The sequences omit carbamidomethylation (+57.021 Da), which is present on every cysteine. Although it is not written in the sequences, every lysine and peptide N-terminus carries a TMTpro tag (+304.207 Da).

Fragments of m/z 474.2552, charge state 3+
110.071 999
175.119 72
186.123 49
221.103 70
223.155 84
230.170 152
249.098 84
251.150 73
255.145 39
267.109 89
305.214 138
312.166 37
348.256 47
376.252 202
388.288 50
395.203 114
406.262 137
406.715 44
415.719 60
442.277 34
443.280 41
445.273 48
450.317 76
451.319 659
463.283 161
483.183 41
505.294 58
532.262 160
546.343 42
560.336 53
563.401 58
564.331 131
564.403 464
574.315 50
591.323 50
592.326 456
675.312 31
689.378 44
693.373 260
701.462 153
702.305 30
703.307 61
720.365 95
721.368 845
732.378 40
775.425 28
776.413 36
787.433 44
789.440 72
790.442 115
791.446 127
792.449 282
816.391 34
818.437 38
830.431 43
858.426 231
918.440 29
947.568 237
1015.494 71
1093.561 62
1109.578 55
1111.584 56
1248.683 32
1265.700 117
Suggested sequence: TPGESLHGYR - 99%
PTMs: only the fixed ones | Explained intensity: 23% | Cleavages seen: 8 of 9 | Neutral mass: 1419.744 Da | Stretches of unproven order: G8-Y9
Peaks accounted for:
| m/z | ion |
|---|---|
| 175.119 | y1 |
| 395.203 | y3 |
| 532.262 | y4 |
| 732.378 | y6 |
| 918.440 | y8 |
| 1015.494 | y9 |
| 406.262 | b1 |
| 560.336 | b3 |
| 689.378 | b4 |
| 776.413 | b5 |
| 110.071 | immonium H |
| 305.214 | whole tag |
Probable second peptide in the scan: ASEEHLK (3+), giving y1 451.319, b2 463.283, y2 564.403, b3 592.326, y3 701.462, b4 721.368, b5 858.426

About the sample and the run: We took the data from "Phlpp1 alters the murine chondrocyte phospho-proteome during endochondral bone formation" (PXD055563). The sample under study is from Mus musculus. Sample conditions: material: chondrocytes; extract: total protein (unenriched); fraction: 09. Digest: trypsin. Instrument for these spectra: Orbitrap Fusion Lumos.